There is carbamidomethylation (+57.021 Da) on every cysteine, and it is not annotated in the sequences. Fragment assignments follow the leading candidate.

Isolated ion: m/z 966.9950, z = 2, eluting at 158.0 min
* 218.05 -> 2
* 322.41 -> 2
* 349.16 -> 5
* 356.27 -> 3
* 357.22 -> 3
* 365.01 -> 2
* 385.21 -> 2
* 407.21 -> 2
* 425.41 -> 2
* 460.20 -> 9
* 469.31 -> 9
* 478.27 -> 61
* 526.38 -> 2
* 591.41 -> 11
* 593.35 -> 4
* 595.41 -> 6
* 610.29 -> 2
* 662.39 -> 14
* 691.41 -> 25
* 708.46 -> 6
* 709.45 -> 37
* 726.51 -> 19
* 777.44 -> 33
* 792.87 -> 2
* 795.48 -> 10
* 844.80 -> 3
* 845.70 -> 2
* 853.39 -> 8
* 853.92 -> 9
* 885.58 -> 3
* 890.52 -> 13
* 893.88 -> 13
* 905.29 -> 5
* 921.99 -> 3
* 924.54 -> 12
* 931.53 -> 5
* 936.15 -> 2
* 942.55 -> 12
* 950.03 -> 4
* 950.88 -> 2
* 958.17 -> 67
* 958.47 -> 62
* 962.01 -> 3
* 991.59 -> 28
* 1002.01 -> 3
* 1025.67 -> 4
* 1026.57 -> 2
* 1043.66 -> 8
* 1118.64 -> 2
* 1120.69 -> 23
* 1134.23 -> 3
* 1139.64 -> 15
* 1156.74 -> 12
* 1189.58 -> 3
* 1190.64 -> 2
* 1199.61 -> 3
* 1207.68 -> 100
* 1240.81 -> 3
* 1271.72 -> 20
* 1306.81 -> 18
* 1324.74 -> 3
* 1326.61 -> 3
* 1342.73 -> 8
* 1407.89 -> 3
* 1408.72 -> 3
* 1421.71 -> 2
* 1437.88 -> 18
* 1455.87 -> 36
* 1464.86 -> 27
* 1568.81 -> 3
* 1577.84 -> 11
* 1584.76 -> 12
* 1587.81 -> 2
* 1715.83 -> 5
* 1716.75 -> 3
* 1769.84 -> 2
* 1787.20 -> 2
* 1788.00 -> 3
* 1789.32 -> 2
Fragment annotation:
349.16,y3 +MAK
478.27,y4 +E
591.41,y5 +I
662.39,y6 +A
777.44,y7 +D
890.52,y8 +L
991.59,y9 +T
1120.69,y10 +E
1207.68,y11 +S
1306.81,y12 +V
1407.89,y13 +T
1464.86,y14 +G
1577.84,y15 +I
853.92,y16^2+ +Q
356.27,b3 +LNQ
469.31,b4 +I
526.38,b5 +G
726.51,b7 +TV
942.55,b9 +SE
1043.66,b10 +T
1156.74,b11 +L
1271.72,b12 +D
1342.73,b13 +A
1455.87,b14 +I
1584.76,b15 +E
1715.83,b16 +M
1189.58,y11-H2O
595.41,y11-H2O^2+
610.29,b6-NH3
708.46,b7-H2O
709.45,b7-NH3
795.48,b8-H2O
924.54,b9-H2O
1025.67,b10-H2O
1139.64,b11-NH3
1324.74,b13-H2O
1437.88,b14-H2O
958.17,precursor-H2O^2+
1716.75,b16 13C
Potential peptides:
1. LNQIGTVSETLDAIEMAK (near certain)
PTMs: none
Calculated monoisotopic mass: 1931.9874 Da
Precursor mass error: -6.2 ppm
Backbone bonds with an ion: 15 of 17
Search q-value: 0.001
Observed mass: 1931.975 Da
Stretches of unproven order: L1-N2, A17-K18

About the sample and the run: Organism of origin: Desulfosarcina variabilis str. Montpellier. The sample: strain: 3be13; material: cell pellet. The digesting enzyme was trypsin. The instrument was Bruker Daltonics amaZon series. Fragments were measured at unit resolution, so match them within 0.5 m/z.